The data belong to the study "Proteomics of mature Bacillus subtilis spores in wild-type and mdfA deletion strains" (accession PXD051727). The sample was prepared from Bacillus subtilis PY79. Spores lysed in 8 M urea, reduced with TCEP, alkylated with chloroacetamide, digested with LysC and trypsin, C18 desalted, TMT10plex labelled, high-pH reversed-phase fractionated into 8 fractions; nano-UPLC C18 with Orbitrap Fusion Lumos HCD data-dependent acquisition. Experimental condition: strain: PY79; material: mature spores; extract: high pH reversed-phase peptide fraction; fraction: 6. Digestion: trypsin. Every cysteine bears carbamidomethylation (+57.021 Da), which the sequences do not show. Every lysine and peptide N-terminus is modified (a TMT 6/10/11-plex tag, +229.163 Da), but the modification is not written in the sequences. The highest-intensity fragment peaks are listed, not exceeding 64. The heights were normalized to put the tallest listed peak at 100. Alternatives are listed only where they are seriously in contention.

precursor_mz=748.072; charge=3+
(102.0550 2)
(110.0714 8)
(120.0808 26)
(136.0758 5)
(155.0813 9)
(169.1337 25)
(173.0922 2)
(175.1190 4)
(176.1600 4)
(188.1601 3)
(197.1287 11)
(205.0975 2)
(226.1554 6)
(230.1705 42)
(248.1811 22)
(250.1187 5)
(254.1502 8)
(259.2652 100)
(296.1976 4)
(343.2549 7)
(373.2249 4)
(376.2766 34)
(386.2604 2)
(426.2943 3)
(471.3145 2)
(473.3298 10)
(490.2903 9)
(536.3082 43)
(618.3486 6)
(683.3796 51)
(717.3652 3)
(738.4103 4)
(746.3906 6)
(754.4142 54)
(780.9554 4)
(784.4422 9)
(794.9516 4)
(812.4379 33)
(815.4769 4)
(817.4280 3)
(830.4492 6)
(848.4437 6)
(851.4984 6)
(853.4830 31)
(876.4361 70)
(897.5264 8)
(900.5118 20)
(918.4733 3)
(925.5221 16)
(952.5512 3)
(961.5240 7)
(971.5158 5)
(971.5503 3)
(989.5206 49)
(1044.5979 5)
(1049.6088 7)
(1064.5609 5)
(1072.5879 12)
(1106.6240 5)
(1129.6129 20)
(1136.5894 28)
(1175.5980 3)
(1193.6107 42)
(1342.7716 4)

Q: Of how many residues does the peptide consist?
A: 15 residues in total.

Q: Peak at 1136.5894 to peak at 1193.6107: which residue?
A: Peak-to-peak difference 57.0213; matches glycine (G), residue mass 57.0215.

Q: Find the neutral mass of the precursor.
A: The calculation (m/z − 1.00728) × 3 returns 2241.194 Da.

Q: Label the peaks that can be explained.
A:
376.2766 y1+ +K
536.3082 y2+ +C
683.3796 y3+ +F
754.4142 y4+ +A
853.4830 y5+ +V
952.5512 y6+ +V
1049.6088 y7+ +P
1106.6240 y8+ +G
343.2549 b1+ +L
490.2903 b2+ +M[Oxidation]
618.3486 b3+ +Q
876.4361 b5+ +EE
989.5206 b6+ +I
1136.5894 b7+ +F
1193.6107 b8+ +G
426.2943 b2-CH4SO+
812.4379 b5-CH4SO+
925.5221 b6-CH4SO+
971.5158 b6-H2O+
1072.5879 b7-CH4SO+
1129.6129 b8-CH4SO+
1175.5980 b8-H2O+
848.4437 a5+
961.5240 a6+
155.0813 internal-GP
169.1337 internal-PV-CO
197.1287 internal-PV
205.0975 internal-FG
254.1502 internal-GPV
296.1976 internal-PVV
102.0550 immonium E
120.0808 immonium F
230.1705 intact tag

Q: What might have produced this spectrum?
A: LM[Oxidation]QEEIFGPVVAFCK
Estimated confidence: almost certain

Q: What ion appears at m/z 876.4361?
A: The peak at m/z 876.4361 is the ion b5+, which here means the first 5 residues (LMQEE), charge 1+.